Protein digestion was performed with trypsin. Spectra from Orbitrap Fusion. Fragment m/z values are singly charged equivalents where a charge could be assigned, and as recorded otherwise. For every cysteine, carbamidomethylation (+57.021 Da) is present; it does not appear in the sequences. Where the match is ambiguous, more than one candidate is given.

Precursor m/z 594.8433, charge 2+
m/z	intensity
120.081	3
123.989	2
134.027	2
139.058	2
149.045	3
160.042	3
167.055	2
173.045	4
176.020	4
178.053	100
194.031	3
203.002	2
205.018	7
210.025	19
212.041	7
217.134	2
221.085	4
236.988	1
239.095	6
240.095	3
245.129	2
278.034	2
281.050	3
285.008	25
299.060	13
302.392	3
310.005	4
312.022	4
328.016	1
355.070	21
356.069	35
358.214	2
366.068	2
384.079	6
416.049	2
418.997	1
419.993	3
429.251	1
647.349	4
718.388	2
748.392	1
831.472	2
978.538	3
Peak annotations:
- y5, 647.349
- y6 +A, 718.388
- y7 +L, 831.472
- y8 +F, 978.538
- b3 +IPF, 358.214
- Imm-F, 120.081
Sequence: IPFLAPDFIR (strong)
Modifications: none; Elemental formula: C59H89N13O13; Cleavages seen: 4 of 9; Stretches of unproven order: I1-P2, P6-R10